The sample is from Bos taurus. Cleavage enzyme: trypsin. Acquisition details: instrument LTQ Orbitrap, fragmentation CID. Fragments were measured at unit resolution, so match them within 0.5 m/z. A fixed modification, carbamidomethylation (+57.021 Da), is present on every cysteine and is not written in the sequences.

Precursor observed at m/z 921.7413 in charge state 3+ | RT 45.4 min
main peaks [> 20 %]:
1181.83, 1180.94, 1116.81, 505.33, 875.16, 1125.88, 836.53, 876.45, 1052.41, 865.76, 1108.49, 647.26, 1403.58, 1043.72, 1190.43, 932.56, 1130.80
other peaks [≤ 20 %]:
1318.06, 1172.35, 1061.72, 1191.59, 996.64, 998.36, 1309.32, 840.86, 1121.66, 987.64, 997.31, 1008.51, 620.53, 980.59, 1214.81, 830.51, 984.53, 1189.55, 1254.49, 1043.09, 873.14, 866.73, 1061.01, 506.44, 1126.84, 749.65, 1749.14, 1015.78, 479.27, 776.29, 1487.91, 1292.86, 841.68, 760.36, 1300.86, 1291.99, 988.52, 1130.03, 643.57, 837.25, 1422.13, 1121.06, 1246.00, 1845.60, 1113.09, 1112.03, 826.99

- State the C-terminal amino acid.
  Lysine, symbol K.

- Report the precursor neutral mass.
  The value is 2762.202 Da, the product of (m/z − 1.00728) and 3.

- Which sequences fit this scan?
  [Acetyl]-SQKQEEENPTEETGEEKQDTQEK
Conf.: 99%
Other contenders: nothing close

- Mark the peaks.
  505.33 y4
506.44 y4 M+1
620.53 y5
647.26 y11(2+)
776.29 y13(2+)
836.53 y21(3+)
875.16 y15(2+)
876.45 y7
996.64 y17(2+)
998.36 b8-NH3
1008.51 b17(2+)
1061.01 y18(2+)
1121.06 b19-H2O(2+)
1125.88 y19(2+)
1130.03 b19(2+)
1180.94 b20(2+)
1189.55 y20(2+)
1309.32 b22(2+)
1318.06 y22(2+)

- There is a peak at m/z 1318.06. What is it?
  m/z 1318.06: y22(2+), the last 22 residues (QKQEEENPTEETGEEKQDTQEK), charge 2+.

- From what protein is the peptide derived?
  Alpha-endosulfine (ENSA, A0AAA9TD15), residues 2 to 24.

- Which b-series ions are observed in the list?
  b17, b19, b20 and b22.

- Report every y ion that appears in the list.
  y4, y5, y7, y11, y13, y15, y17, y18, y19, y20, y21 and y22.